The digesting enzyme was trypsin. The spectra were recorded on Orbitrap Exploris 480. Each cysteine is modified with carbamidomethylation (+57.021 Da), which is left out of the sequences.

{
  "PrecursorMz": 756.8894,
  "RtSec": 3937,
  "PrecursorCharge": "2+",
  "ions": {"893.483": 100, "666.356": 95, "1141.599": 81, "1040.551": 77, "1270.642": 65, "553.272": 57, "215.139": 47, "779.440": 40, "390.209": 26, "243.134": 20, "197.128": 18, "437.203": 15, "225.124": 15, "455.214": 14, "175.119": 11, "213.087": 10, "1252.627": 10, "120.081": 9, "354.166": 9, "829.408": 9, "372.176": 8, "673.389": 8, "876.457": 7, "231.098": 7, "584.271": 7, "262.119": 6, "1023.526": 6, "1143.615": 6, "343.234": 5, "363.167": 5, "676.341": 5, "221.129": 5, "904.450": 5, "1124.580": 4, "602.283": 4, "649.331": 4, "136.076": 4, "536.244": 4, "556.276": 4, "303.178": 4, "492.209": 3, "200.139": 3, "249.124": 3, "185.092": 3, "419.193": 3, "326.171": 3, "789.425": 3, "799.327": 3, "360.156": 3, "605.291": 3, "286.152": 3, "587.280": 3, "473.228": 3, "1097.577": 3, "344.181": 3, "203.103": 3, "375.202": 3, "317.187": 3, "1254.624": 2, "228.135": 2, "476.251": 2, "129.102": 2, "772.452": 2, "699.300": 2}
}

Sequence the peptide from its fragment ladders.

For precursor m/z 756.8894 and charge 2+: neutral mass 1511.764 Da.

Take water plus a proton (19.018) as the start and read the y series from the C-terminus:
y1 175.119: +156.101 = R
y2 303.178: +128.059 = Q
y3 390.209: +87.031 = S
y4 553.272: +163.063 = Y
y5 666.356: +113.084 = L/I
y6 779.440: +113.084 = L/I
y7 893.483: +114.043 = N
y8 1040.551: +147.068 = F
y9 1141.599: +101.048 = T
y10 1270.642: +129.043 = E
Remaining mass between the last y ion and MH+: 242.13 = tentatively E + L/I, or K + N, order unknown

b ladder as read from the N-terminus, with a proton (1.007) as the base:
b2 243.134: +242.127 = tentatively E + L/I, or K + N, order unknown
b3 372.176: +129.042 = E
b4 473.228: +101.052 = T

Result: {242.127}ETFNLLYSQR, incomplete where a mass is shown. I and L are not distinguished.

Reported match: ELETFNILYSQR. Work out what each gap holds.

EL accounts for the 242.127 gap (calc. 242.127).
Peptide mass: 1511.762 Da (calculated).

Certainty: 99%
Ion assignments: [(120.081, "Imm-F"), (136.076, "Imm-Y"), (175.119, "y1"), (200.139, "int. NI-CO"), (203.103, "int. ET-CO"), (213.087, "int. ET-H2O"), (215.139, "a2"), (221.129, "int. TF-CO"), (225.124, "b2-H2O"), (228.135, "int. NI"), (231.098, "int. ET"), (243.134, "b2"), (249.124, "int. TF"), (262.119, "int. FN"), (286.152, "y2-NH3"), (303.178, "y2"), (344.181, "a3"), (354.166, "b3-H2O"), (363.167, "int. TFN"), (372.176, "b3"), (375.202, "int. FNI"), (390.209, "y3"), (455.214, "b4-H2O"), (473.228, "b4"), (476.251, "int. TFNI"), (492.209, "int. ETFN"), (536.244, "y4-NH3"), (553.272, "y4"), (602.283, "b5-H2O"), (649.331, "y5-NH3"), (666.356, "y5"), (779.440, "y6"), (829.408, "b7-H2O"), (876.457, "y7-NH3"), (893.483, "y7"), (1023.526, "y8-NH3"), (1040.551, "y8"), (1124.580, "y9-NH3"), (1141.599, "y9"), (1252.627, "y10-H2O"), (1270.642, "y10")]